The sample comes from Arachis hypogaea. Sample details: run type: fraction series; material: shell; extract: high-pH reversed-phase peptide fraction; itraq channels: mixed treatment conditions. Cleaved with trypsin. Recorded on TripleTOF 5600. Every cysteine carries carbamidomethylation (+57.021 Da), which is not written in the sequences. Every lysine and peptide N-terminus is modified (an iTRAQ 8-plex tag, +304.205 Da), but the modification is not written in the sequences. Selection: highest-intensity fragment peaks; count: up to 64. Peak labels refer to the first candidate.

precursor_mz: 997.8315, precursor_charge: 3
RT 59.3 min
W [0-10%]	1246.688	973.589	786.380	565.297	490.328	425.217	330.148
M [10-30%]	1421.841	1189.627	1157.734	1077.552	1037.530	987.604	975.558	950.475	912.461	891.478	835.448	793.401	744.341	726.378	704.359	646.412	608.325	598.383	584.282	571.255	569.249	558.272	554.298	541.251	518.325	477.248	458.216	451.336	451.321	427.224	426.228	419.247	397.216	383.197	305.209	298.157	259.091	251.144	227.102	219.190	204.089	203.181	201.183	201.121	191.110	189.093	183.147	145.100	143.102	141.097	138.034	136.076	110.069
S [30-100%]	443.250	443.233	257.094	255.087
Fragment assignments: [(554.298, "y6"), (726.378, "y8"), (912.461, "y10"), (608.325, "b3"), (835.448, "b5"), (704.359, "b4-H2O")]
Ranked matches:
1) STDNLNSFASQLVSVVLADATPAGGPR: 60%